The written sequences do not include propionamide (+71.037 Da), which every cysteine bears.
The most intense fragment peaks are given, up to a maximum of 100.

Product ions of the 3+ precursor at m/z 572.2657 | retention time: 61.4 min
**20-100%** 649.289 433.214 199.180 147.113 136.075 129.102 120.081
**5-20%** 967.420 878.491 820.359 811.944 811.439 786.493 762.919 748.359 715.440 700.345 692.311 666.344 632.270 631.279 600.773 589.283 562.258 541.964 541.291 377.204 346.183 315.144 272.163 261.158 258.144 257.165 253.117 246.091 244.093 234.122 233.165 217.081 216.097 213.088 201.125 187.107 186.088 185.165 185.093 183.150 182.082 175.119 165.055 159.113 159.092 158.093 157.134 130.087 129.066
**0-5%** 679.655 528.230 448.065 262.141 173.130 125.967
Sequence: WQYVDQFVSESGGGR [confident]
Chemical formula: C76H107N21O25
Share of listed intensity explained: 51%
Bond coverage: 9 of 14
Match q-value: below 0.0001
Organism: Bos taurus
Observed mass: 1713.775 Da
Explained peaks: Imm-F = 120.081, Imm-Y = 136.075, y1-NH3 = 158.093, Imm-W = 159.092, int(VS-CO) = 159.113, y1 = 175.119, int(VS) = 187.107, int(DQ-CO) = 216.097, int(SE) = 217.081, int(DQ) = 244.093, b2 = 315.144, y4 = 346.183, y5 = 433.214, y6 = 562.258, y7-H2O = 631.279, y7-NH3 = 632.270, y7 = 649.289, b5 = 692.311, y8 = 748.359, b6 = 820.359, b7 = 967.420

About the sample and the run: Taxon: Bos taurus. Conditions of this sample: strain: German Holstein; material: kidney cortex and medulla; medium: total mixed ration, 15% crude protein. The digestion used trypsin. Acquired on Q Exactive HF.